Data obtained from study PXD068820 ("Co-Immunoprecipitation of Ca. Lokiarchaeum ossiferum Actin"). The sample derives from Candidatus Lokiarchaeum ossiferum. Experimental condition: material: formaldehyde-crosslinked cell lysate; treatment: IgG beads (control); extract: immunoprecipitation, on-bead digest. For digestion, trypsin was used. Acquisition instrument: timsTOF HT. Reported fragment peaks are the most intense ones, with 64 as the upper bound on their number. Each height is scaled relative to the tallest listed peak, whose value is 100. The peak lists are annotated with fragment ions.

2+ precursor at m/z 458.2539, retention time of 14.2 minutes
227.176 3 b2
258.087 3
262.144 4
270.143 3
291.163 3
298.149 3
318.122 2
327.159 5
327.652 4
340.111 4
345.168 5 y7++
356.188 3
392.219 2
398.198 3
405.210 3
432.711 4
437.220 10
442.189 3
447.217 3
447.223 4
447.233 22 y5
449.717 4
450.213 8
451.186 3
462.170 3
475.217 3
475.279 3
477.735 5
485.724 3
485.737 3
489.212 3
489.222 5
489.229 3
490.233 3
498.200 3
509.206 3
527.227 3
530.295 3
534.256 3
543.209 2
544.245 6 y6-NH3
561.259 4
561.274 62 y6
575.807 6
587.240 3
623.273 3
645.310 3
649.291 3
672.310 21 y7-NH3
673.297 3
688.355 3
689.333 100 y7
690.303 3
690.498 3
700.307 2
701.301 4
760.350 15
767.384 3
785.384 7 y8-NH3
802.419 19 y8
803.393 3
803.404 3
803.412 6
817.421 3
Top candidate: ILQNGGASR (prob. 0.99)
Mods: none
Formula: C37H66N14O13
Calculated monoisotopic mass: 914.4934 Da
Error: -0.1 ppm
Share of listed intensity explained: 55%
Bond coverage: 4 of 8
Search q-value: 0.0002
From protein: Pyruvate kinase (NEF87_004534, A0ABY6HXJ5)